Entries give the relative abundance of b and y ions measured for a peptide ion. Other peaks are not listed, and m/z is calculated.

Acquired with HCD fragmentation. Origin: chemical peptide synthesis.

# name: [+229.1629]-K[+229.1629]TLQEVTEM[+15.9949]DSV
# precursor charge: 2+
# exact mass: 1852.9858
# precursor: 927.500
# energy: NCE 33
      m/z     Abund     label
   118.09        10        y1
   205.12        70        y2
   320.15        30        y3
   467.18       120        y4
   579.37       849      b6^2
   587.43       210        b1
   596.22        20        y5
   629.89       639      b7^2
   688.48        80        b2
   694.41       999      b8^2
   697.27        30        y6
   767.93       190      b9^2
   801.56       110        b3
   825.44       519     b10^2
   868.96       190     b11^2
   929.62       150        b4
  1058.66       300        b5
  1157.73       270        b6
  1258.78       110        b7
  1387.82        80        b8

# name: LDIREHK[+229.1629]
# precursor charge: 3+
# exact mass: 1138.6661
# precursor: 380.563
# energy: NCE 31
      m/z     Abund     label
   229.12        40        b2
   257.17        40      y2^2
   321.69        20      y3^2
   376.28       190        y1
   399.74       110      y4^2
   456.28       819      y5^2
   513.33        30        y2
   513.80       999      y6^2
   642.38        40        y3

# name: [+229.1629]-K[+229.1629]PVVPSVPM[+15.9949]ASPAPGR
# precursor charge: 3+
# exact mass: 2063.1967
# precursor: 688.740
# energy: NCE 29
      m/z     Abund     label
   175.12        20        y1
   294.22       140      b1^2
   329.19        40        y3
   392.28       170      b3^2
   441.81       859      b4^2
   450.22       999      y9^2
   490.34        30      b5^2
   497.28       140        y5
   499.76        50     y10^2
   533.85       440      b6^2
   583.39       999      b7^2
   584.32        80        y6
   587.43       150        b1
   591.80       210     y12^2
   655.35       120        y7
   705.43        50      b9^2
   740.95        40     b10^2
   783.55        50        b3
   784.47        50     b11^2
   802.39        50        y8
   868.51        30     b13^2
   882.62       290        b4
   899.44       619        y9
   998.51        10       y10
  1066.70        70        b6
  1085.54        30       y11
  1165.77       350        b7
  1182.59       260       y12
  1477.78        40       y15

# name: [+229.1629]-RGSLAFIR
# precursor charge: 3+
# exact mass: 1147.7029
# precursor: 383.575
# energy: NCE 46
      m/z     Abund     label
   175.12       999        y1
   193.64       160      b1^2
   265.67       280      b3^2
   288.20       230        y2
   322.21       180      b4^2
   357.73       120      b5^2
   386.27        50        b1
   435.27       230        y3
   443.29        30        b2
   506.31       280        y4
   530.32       120        b3
   619.39        40        y5
   643.41       200        b4
   706.42        40        y6
   714.45       100        b5
   763.45        80        y7

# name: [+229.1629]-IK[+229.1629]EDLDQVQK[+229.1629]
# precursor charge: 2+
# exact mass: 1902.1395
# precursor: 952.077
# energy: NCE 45
      m/z     Abund     label
   343.25       619        b1
   376.28       829        y1
   504.33       480        y2
   586.85       380      b6^2
   603.40       130        y3
   700.51       370        b2
   731.46       190        y4
   829.55       140        b3
   944.58       999        b4
   959.57        90        y6
  1172.69       889        b6
  1300.75       260        b7

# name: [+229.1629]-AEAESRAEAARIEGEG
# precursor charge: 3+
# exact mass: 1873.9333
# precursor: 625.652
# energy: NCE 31
      m/z     Abund     label
   262.10        10        y3
   301.21        20        b1
   430.25        60        b2
   437.24        80      b6^2
   472.75        10      b7^2
   501.29        50        b3
   537.27        70      b8^2
   572.79        20      b9^2
   608.31        30     b10^2
   623.31       999     y12^2
   630.33       460        b4
   723.35        60     y14^2
   731.37        20        y7
   787.87        10     y15^2
   802.41        50        y8
   931.45        20        y9
  1002.49        40       y10

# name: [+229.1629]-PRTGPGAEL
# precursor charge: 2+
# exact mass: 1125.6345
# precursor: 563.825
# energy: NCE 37
      m/z     Abund     label
   132.10       170        y1
   261.14        30        y2
   321.20        60      b4^2
   369.73        50      b5^2
   398.24       180      b6^2
   433.76       260      b7^2
   483.32        40        b2
   486.26       100        y5
   498.28       999      b8^2
   584.37        20        b3
   641.39        60        b4
   644.33        30        y7
   795.47       100        b6
   866.50       150        b7
   995.55        90        b8

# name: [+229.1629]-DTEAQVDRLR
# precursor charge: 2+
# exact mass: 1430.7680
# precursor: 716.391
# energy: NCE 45
      m/z     Abund     label
   175.12       999        y1
   288.20       689        y2
   345.20       769        b1
   429.25        30      y7^2
   444.30       320        y3
   446.24       260        b2
   544.30        30      y9^2
   572.79       100      b8^2
   575.29       819        b3
   629.34        50      b9^2
   646.32       589        b4
   774.38       589        b5
   873.45       110        b6
   988.48       260        b7
  1087.59        20        y9

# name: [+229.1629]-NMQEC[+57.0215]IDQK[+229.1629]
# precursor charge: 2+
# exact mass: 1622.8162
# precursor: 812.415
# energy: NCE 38
      m/z     Abund     label
   344.21       539        b1
   376.28       410        y1
   475.25       280        b2
   504.33       999        y2
   603.31       280        b3
   619.36       260        y3
   892.39       170        b5
  1005.47        80        b6
  1021.52       120        y6
  1120.50       430        b7
  1149.58        80        y7
  1248.56        50        b8
  1280.62        60        y8

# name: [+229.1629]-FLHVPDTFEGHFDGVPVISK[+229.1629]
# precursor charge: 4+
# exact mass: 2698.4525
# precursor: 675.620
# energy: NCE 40
      m/z     Abund     label
   314.19       519      b3^2
   363.73        80      b4^2
   376.28       370        y1
   377.24       290        b1
   386.76        60      y5^2
   463.31       989        y2
   469.77        20      b6^2
   490.32       869        b2
   520.29        20      b7^2
   576.39       979        y3
   593.83        20      b8^2
   610.30        20     b14^3
   627.38       999        b3
   658.35        50      b9^2
   675.46       410        y4
   686.86       120     b10^2
   726.45       549        b4
   755.39        90     b11^2
   772.51       689        y5
   828.92        40     b12^2
   886.44       100     b13^2
   914.95       150     b14^2
   928.60        40        y7
   938.53        60        b6
   964.48        30     b15^2
  1039.58        10        b7
  1043.63        40        y8
  1186.65        20        b8
  1190.70        20        y9
  1315.69        40        b9
  1372.71        90       b10